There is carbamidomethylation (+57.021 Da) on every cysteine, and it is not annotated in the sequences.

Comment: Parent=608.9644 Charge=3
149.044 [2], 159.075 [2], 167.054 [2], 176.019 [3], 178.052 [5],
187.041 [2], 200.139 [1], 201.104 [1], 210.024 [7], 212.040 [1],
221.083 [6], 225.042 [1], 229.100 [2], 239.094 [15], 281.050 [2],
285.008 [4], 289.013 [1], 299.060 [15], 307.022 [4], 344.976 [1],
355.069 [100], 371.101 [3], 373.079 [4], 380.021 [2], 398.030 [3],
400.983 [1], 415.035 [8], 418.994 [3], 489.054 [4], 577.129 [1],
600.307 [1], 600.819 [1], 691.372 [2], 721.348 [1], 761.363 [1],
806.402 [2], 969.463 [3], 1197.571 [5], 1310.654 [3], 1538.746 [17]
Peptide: TGQPMIN[+0.9840]LYTDRETGK (confidence 90%)
PTMs: deamidation on N7
Elemental formula: C77H125N21O28S
Calculated mass: 1823.8724 Da
Precursor mass error: -0.5 ppm
Protein match: RNA-binding protein FUS (FUS, P35637)
Protein positions: 317-332
Species: Homo sapiens
Observed mass: 1823.871 Da
Order not fixed by the main ion series: T1-G2, N7-L8, T10-K16
Peak assignments: 806.40 y7+ | 969.46 y8+ | 1197.57 y10+ | 1310.65 y11+ | 721.35 y12++ | 1538.75 y13+ | 159.08 b2+ | 761.36 y13-NH3++

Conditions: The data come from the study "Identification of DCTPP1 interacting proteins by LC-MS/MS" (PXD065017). The sample is from Homo sapiens. The sample: strain: HTR-8/SVneo; material: cell lysate; treatment: anti-HA immunoprecipitation; extract: anti-HA immunoprecipitate, in-gel tryptic digest. Cleavage enzyme: trypsin. The mass spectrometer was Orbitrap Eclipse. Processing: isotope clusters collapsed and converted to charge 1; other peaks left as measured.